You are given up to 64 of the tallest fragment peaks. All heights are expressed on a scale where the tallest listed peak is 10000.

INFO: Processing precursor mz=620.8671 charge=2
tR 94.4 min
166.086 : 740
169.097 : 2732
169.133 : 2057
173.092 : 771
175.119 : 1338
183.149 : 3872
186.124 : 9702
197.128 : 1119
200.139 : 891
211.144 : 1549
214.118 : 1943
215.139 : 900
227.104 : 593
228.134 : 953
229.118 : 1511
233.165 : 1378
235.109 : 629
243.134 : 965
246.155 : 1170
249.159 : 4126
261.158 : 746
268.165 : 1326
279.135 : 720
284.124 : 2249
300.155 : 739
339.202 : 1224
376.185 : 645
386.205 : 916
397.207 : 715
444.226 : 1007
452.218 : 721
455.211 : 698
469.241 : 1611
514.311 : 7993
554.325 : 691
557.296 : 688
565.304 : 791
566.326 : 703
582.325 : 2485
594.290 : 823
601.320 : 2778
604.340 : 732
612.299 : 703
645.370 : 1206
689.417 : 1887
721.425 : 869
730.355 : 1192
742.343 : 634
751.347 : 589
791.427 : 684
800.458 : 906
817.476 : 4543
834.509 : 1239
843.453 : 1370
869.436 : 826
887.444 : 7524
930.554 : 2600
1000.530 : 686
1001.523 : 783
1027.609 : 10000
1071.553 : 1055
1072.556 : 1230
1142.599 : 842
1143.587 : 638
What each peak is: 689.42: y6, 817.48: y7 +Q, 930.55: y8 +L, 1027.61: y9 +P, 514.31: y9²⁺, 214.12: b2 +NV, 800.46: y7-NH3, 186.12: a2, 339.20: int. PLQ, 566.33: int. PLQNL
Top candidate: NVPLQNLTTIK [highly likely]
Precursor mass error: +0.8 ppm
Bond coverage: 4 of 10
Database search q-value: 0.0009
Species: Aquifex aeolicus
Order taken from the database: N1-V2, N6-K11

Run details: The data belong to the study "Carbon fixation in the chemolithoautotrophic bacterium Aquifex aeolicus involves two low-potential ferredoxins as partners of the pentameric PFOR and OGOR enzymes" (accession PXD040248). The sample comes from Aquifex aeolicus. The sample: strain: VF5; material: cells; medium: SME mineral medium with thiosulfate under H2/CO2; time: late exponential phase; extract: total protein extract (5% SDS), S-Trap digestion. Enzyme used for proteolysis: trypsin. Instrument: Q Exactive, HCD.